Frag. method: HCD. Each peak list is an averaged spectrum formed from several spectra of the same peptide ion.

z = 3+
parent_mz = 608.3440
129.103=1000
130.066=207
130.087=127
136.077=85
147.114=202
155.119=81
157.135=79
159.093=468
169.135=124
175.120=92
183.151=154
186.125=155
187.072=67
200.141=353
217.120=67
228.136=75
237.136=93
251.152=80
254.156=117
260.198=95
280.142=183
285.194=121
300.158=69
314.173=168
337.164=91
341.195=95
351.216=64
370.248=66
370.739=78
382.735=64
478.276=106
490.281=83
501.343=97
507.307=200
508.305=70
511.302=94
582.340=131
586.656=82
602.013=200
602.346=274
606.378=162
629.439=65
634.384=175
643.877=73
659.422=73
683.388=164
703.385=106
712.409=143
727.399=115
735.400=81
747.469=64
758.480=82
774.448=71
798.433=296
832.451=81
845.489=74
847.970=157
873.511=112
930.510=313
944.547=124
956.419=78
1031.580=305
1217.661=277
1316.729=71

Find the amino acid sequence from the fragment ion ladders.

Neutral mass 1822.010 Da (precursor m/z 608.3440, 3+).

For the y series, read from the C-terminus and start from water plus a proton (19.018):
y1 147.114: +128.096 = K
y2 260.198: +113.084 = L/I
y4 501.343: +241.145 = maybe L/I + Q; order not shown
y5 629.439: +128.096 = K
y6 758.480: +129.041 = E
y7 873.511: +115.031 = D
y8 944.547: +71.036 = A
y9 1031.580: +87.033 = S
y10 1217.661: +186.081 = W
y11 1316.729: +99.068 = V
Subtracting the last y ion from MH+: 506.29 = a gap (residues unknown)

b series | from N-terminus | start H+ (1.007):
b ion 370.248: +369.241 = a gap (residues unknown)
b ion 507.307: +137.059 = H
b ion 606.378: +99.071 = V

The steps fix <gap 369.241>HVWSADEK<gap 241.145>LK, where a mass stands for residues that they leave open. Leu and Ile weigh the same, so both are written L.

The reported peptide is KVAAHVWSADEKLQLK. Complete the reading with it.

KVAA accounts for the 369.241 gap (calc. 369.238).
LQ accounts for the 241.145 gap (calc. 241.143).
Peptide mass: 1822.010 Da (calculated).

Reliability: 99%
Explained peaks:
- y(1)-H2O, 129.103
- y(1)-NH3, 130.087
- y(1), 147.114
- imm(W), 159.093
- internal-AD, 187.072
- internal-HV, 237.136
- b(5)++, 254.156
- y(2), 260.198
- internal-AAH, 280.142
- b(4), 370.248
- y(6)-H2O++, 370.739
- b(5)-NH3, 490.281
- y(4), 501.343
- b(5), 507.307
- b(5) 13C, 508.305
- p-H2O+++, 602.346
- b(6), 606.378
- y(5), 629.439
- y(12)++, 727.399
- y(6), 758.480
- b(7)-H2O, 774.448
- y(14)++, 798.433
- y(15)++, 847.970
- y(7), 873.511
- y(8), 944.547
- y(9), 1031.580
- y(10), 1217.661
- y(11), 1316.729